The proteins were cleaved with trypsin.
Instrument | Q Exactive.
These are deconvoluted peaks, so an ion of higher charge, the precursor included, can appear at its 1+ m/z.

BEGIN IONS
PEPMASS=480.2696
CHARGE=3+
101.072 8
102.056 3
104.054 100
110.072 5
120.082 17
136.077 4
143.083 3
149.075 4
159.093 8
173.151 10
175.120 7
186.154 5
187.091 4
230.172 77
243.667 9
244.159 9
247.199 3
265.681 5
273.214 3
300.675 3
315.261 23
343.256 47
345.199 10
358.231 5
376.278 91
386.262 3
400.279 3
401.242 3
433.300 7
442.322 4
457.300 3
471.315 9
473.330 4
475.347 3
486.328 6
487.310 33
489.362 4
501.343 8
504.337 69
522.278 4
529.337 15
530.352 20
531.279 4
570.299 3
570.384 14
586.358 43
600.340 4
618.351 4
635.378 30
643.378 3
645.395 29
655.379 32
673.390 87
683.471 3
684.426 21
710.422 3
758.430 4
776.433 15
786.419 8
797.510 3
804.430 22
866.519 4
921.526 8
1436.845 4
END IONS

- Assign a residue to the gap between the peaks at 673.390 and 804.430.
  The gap equals 131.040 and corresponds to methionine (M), which has a residue mass of 131.040.

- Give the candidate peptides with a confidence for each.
  (tmt)-IWGSMMQK(tmt)
Conf.: 0.99

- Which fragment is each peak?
  101.072 imm. Q; 104.054 imm. M; 159.093 imm. W; 230.172 tag ion; 244.159 y2-17^2; 315.261 a1; 343.256 b1; 376.278 y1; 486.328 y2-18; 487.310 y2-17; 501.343 a2; 504.337 y2; 529.337 b2; 586.358 b3; 618.351 y3-17; 635.378 y3; 645.395 a4; 655.379 b4-18; 673.390 b4; 776.433 a5; 786.419 b5-18; 804.430 b5

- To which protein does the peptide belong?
  DUF2059 domain-containing protein (H16_A0790, Q0KDI4), residues 158 to 165.

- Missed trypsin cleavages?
  No.

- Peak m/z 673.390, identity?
  What appears at m/z 673.390 is b4, namely the first 4 residues (IWGS), charge 1+.

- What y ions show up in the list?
  y1, y2 and y3.